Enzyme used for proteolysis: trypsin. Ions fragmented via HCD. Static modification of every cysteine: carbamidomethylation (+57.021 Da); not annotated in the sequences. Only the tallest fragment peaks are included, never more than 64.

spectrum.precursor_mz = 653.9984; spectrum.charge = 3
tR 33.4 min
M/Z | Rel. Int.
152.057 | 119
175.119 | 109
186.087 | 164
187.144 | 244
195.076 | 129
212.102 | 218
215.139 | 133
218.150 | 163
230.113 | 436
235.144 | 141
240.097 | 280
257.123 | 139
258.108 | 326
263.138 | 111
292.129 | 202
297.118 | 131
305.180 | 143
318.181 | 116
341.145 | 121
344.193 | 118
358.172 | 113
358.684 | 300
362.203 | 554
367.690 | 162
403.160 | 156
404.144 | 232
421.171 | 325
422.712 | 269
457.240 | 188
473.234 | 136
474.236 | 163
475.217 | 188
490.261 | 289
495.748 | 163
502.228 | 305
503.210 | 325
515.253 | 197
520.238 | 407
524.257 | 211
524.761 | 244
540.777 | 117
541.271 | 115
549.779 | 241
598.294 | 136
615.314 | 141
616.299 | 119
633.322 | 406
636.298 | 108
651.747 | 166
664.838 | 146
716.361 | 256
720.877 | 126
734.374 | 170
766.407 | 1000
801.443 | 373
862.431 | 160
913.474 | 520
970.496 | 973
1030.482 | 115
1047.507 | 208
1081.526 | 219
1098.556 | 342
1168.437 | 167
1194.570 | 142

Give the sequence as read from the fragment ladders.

Precursor neutral mass is 1958.973 Da (m/z 653.9984, charge state 3+).

y series, read from the C-terminus, starting from water plus a proton (19.018):
y2 218.150: +199.132 = a gap that could be A + K
y3 305.180: +87.030 = S
y4 362.203: +57.023 = G
y5 490.261: +128.058 = Q
y7 766.407: +276.146 = a gap that could be L/I + Y
y8 913.474: +147.067 = F
y9 970.496: +57.022 = G
y10 1098.556: +128.060 = Q
Intact peptide (MH+) less the final y ion: 861.42 = residues left unassigned

b series | from N-terminus | start H+ (1.007):
b2 258.108: +257.101 = a gap that could be A + W, or C(+57.02) + P, or E + Q
b3 421.171: +163.063 = Y
b4 520.238: +99.067 = V
b5 633.322: +113.084 = L/I
b6 734.374: +101.052 = T
b7 862.431: +128.057 = Q
b9 1047.507: +185.076 = a gap that could be A + N, or G + Q
b10 1194.570: +147.063 = F

What the steps support is {257.101}YVLTQQGF{276.146}QGS{199.132}; they leave the rest open. L stands for leucine or isoleucine, which have the same mass.

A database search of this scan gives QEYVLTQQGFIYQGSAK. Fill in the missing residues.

QE accounts for the 257.101 gap (calc. 257.101).
IY accounts for the 276.146 gap (calc. 276.147).
AK accounts for the 199.132 gap (calc. 199.132).
Total: 1958.974 Da calculated, 1958.973 Da from the precursor.

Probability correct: 99%
Labelled peaks: 186.087 (internal-QG), 187.144 (internal-LT-CO), 215.139 (internal-LT), 218.150 (y2), 230.113 (a2), 235.144 (internal-YV-CO), 240.097 (b2-H2O), 257.123 (internal-QQ), 258.108 (b2), 263.138 (internal-YV), 292.129 (internal-YQ), 305.180 (y3), 318.181 (internal-GFI), 344.193 (y4-H2O), 358.172 (internal-TQQ), 362.203 (y4), 403.160 (b3-H2O), 404.144 (b3-NH3), 421.171 (b3), 457.240 (y8^2+), 473.234 (y5-NH3), 490.261 (y5), 502.228 (b4-H2O), 503.210 (b4-NH3), 520.238 (b4), 540.777 (y10-H2O^2+), 541.271 (y10-NH3^2+), 549.779 (y10^2+), 615.314 (b5-H2O), 616.299 (b5-NH3), 633.322 (b5), 636.298 (y6-NH3), 716.361 (b6-H2O), 720.877 (y13^2+), 734.374 (b6), 766.407 (y7), 862.431 (b7), 913.474 (y8), 970.496 (y9), 1030.482 (b9-NH3), 1047.507 (b9), 1081.526 (y10-NH3), 1098.556 (y10), 1194.570 (b10)